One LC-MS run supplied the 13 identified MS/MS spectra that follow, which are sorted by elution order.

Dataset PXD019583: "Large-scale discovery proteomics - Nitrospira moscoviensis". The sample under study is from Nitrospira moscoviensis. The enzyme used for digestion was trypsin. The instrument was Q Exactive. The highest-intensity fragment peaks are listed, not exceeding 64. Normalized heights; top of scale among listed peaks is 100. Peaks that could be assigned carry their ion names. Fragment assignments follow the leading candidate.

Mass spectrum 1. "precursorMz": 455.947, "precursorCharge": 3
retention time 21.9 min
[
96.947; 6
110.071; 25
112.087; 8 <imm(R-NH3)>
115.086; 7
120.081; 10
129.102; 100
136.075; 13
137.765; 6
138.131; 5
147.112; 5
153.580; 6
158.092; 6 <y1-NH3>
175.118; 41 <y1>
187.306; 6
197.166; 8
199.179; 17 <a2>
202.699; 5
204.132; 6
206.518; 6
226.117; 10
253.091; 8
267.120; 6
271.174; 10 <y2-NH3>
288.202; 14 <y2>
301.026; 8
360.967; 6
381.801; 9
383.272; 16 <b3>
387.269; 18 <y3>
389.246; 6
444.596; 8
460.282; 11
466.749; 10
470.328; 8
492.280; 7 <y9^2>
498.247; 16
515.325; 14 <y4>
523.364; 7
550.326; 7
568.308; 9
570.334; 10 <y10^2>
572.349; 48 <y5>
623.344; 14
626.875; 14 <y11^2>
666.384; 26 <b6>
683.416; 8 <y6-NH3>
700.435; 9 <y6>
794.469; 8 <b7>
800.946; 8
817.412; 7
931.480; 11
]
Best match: LIRPADKGQVLR
Est. probability: 0.99

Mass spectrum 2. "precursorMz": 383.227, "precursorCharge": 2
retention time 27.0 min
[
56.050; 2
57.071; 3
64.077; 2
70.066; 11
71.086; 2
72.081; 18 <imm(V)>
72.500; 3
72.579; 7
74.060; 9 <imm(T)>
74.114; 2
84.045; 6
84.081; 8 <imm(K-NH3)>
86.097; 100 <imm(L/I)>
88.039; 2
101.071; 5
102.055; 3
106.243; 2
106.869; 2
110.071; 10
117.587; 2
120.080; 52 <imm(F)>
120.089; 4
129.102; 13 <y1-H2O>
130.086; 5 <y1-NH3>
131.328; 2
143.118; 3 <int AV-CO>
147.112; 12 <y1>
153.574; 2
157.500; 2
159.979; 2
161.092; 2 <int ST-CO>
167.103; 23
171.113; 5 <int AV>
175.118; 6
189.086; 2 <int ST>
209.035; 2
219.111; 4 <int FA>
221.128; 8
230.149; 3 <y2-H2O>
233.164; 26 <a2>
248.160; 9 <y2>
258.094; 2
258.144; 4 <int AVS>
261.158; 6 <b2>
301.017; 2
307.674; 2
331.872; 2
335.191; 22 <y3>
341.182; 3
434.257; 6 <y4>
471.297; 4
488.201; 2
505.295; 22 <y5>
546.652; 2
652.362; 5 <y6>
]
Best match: LFAVSTK
Est. probability: 0.99

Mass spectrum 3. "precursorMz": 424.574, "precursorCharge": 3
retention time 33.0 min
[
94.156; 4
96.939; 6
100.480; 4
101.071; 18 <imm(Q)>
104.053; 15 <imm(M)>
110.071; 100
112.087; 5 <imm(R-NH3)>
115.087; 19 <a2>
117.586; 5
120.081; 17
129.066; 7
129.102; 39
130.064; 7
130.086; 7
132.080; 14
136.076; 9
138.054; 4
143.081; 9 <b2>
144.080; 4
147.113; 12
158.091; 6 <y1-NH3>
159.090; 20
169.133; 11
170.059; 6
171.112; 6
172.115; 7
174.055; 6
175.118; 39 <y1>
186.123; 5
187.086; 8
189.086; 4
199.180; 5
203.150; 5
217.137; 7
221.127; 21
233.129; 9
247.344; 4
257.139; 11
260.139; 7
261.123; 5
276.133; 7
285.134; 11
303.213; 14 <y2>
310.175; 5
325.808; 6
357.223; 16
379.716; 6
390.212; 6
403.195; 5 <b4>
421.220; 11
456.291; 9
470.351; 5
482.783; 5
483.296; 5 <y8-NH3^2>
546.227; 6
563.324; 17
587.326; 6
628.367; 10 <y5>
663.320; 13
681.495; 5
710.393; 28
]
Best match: AAM(+15.99)LLQPLDKR
Est. probability: 0.95

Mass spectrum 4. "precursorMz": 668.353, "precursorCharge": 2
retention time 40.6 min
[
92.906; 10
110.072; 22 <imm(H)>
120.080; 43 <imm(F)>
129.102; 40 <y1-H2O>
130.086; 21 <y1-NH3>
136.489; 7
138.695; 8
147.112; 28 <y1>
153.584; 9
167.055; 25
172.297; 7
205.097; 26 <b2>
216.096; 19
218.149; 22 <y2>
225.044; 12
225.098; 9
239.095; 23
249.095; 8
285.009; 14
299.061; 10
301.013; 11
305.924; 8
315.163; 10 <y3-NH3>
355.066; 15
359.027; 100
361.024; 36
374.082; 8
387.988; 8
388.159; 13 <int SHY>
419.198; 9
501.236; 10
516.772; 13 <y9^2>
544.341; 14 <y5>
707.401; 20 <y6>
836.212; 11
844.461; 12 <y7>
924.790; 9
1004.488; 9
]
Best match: FGVTSHYLVNAK
Est. probability: 0.99

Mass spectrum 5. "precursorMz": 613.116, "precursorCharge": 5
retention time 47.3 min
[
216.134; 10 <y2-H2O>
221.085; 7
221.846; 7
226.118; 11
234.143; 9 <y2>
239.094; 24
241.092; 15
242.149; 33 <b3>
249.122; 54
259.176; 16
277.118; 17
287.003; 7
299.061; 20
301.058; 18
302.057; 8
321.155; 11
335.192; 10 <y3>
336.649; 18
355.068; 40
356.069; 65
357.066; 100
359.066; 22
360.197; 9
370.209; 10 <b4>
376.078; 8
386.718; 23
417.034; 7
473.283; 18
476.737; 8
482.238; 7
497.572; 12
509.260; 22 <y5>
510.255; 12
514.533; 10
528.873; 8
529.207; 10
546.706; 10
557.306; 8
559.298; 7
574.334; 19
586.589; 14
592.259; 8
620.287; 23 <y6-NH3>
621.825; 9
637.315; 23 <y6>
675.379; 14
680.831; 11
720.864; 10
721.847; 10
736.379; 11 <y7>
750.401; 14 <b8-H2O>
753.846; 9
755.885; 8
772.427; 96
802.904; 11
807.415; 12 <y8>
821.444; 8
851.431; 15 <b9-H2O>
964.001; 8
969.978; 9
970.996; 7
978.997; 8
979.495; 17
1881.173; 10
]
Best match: AGIQPGMLTLHPQGIHHGPQPSAVQSSTSK
Est. probability: 0.90

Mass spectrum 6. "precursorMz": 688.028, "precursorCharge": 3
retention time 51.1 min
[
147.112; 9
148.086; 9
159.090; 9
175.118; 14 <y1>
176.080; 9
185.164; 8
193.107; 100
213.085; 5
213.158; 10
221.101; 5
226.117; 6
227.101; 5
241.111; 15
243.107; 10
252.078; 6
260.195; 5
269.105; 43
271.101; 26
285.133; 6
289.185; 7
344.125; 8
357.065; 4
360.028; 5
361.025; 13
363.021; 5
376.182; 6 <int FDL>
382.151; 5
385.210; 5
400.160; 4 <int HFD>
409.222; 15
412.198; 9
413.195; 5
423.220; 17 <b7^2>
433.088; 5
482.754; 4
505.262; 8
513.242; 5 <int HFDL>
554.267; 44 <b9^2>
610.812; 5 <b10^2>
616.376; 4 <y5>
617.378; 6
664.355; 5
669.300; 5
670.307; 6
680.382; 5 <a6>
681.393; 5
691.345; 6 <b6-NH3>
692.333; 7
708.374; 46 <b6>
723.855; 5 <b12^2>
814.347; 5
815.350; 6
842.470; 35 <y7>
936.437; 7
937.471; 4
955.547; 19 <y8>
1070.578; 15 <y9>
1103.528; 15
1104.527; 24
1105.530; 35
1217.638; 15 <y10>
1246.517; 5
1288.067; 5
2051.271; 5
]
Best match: RLAETHHFDLPETLVQR
Est. probability: 0.90

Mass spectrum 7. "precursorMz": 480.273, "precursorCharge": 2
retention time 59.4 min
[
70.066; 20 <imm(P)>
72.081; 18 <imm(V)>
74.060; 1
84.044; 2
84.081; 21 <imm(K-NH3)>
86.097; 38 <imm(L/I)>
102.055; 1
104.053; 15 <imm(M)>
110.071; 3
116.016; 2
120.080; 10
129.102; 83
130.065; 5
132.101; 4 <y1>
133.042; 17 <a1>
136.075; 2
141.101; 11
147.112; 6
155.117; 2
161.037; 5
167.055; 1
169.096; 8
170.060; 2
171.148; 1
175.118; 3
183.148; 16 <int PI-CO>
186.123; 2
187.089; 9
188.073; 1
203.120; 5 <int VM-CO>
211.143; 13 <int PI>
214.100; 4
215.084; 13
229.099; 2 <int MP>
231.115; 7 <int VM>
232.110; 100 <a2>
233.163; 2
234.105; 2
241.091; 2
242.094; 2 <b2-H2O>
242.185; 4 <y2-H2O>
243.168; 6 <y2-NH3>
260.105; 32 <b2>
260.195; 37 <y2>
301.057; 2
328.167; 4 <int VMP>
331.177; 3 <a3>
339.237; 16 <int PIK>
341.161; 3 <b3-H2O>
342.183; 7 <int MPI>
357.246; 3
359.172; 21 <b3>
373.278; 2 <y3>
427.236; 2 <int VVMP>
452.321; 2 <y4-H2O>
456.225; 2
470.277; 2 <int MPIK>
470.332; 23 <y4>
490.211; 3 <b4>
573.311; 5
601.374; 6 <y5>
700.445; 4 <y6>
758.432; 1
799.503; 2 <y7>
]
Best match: C(+57.02)VVMPIKI
Est. probability: 0.99

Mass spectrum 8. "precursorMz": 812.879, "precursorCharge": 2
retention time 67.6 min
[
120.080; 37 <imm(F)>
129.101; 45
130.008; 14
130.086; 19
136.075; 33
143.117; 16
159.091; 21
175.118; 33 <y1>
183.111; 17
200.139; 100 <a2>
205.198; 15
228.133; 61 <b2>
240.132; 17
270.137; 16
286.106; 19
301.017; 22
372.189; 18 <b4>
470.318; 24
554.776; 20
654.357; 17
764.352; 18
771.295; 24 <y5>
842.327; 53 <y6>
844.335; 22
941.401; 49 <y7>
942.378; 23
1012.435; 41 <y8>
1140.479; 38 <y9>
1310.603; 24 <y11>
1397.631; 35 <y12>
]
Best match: NISGLQAVAC(+57.02)EC(+57.02)FR
Est. probability: 0.99

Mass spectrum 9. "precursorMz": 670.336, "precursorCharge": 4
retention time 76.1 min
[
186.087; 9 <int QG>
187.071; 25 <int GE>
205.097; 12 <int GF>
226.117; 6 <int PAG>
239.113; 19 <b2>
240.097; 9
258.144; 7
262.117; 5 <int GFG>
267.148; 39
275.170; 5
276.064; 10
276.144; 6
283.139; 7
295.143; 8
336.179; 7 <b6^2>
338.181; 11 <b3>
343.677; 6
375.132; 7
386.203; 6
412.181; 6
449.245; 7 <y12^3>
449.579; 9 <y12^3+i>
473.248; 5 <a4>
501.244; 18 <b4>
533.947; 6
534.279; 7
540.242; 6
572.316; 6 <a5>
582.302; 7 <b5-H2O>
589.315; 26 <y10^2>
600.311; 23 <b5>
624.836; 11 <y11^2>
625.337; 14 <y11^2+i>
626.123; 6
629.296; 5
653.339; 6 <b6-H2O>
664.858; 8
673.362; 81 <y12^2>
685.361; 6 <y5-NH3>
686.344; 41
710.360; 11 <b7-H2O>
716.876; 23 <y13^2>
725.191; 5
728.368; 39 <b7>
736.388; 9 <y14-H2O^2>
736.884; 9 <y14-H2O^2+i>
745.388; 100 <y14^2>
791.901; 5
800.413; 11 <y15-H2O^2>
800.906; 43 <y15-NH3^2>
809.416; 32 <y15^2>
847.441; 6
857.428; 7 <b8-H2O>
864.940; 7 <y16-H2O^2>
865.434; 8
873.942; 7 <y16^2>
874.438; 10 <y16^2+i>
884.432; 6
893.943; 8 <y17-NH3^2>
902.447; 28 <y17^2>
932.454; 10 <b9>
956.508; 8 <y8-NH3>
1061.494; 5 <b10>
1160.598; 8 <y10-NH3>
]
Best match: HTVYVAGFGEQGSPAGFSALEELRR
Est. probability: 0.99

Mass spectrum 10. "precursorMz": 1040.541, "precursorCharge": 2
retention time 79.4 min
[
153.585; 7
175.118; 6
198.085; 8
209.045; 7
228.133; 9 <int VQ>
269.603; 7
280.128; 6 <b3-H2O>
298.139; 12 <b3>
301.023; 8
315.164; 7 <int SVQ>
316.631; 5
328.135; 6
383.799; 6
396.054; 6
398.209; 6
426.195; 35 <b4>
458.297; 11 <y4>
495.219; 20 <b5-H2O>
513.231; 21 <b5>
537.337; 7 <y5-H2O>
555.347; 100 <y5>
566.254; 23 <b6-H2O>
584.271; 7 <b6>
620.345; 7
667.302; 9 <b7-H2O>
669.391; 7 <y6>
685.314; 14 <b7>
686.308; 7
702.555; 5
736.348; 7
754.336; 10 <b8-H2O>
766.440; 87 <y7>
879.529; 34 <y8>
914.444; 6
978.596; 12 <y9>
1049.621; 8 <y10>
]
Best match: (-17.03)-QSVQSATSSATAVIPNPPTIK
Est. probability: 0.99

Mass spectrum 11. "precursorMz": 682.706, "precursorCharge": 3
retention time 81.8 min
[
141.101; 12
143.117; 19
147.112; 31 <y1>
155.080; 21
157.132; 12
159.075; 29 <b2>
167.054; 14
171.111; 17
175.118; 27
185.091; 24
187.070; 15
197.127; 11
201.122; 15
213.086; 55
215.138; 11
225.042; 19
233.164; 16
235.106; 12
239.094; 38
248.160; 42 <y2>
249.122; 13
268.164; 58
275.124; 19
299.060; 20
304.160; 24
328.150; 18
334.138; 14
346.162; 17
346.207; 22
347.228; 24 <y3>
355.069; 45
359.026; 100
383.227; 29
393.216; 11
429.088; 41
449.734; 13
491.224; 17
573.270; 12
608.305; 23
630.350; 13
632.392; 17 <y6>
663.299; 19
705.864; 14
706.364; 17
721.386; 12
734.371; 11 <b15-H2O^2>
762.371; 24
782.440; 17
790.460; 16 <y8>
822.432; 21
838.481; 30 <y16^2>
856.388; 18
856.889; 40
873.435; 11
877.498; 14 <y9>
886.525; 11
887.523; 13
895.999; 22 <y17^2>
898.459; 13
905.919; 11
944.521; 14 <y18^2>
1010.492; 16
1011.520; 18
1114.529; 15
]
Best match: SAPDLSLRDTLSSAATIVTK
Est. probability: 0.90

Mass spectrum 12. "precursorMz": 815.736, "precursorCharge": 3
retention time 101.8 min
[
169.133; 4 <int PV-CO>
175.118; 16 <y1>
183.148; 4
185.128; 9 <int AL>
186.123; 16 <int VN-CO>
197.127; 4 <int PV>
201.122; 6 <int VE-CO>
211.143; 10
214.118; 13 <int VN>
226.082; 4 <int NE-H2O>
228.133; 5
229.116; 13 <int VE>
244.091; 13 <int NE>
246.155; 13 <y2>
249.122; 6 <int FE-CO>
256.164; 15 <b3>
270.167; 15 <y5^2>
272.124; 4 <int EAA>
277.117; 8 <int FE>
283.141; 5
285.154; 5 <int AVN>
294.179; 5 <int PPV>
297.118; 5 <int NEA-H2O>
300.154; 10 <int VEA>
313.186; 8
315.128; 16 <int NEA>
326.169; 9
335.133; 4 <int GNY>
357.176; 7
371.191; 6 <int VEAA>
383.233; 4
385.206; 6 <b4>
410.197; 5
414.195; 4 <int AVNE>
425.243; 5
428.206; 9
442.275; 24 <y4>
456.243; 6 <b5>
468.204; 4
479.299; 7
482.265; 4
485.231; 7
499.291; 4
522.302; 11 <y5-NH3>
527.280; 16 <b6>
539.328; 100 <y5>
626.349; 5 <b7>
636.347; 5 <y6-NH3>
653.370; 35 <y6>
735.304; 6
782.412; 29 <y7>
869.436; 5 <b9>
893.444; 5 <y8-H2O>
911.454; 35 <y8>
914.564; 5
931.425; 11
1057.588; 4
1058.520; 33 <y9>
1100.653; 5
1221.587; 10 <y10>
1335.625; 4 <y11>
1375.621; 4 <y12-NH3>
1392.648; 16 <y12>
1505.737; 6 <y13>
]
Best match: GVVEAAVNEALGNYFEENPPVAR
Est. probability: 0.99

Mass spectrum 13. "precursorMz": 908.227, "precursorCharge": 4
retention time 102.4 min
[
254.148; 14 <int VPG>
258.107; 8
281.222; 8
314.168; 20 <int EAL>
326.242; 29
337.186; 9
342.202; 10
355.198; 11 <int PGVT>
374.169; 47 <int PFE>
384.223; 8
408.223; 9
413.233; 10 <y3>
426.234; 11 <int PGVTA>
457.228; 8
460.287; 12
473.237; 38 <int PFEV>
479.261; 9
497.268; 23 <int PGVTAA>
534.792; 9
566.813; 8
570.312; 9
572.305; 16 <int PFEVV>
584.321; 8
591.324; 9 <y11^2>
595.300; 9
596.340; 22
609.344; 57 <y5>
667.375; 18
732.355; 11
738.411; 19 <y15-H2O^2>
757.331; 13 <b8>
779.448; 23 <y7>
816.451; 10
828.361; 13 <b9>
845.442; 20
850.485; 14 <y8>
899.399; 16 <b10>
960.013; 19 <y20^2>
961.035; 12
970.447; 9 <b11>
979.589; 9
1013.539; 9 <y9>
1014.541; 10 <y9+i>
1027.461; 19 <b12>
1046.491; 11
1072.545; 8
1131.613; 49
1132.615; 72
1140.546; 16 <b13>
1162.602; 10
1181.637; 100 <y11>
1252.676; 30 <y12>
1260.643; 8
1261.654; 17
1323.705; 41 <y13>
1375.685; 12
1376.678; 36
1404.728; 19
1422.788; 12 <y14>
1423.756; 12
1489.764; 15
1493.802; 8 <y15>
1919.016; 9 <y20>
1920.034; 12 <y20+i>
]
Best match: GGEEAEALAAAGIPFEVVPGVTAAVAAPAYAGIPVTHR
Est. probability: 0.90
Looks chimeric with: VLLLDEPFAQIDALTR/2 at m/z 907.50, with b3 = 326.242; y4 = 460.287; y7 = 816.451; y10 = 1131.613; y11 = 1260.643; y12 = 1375.685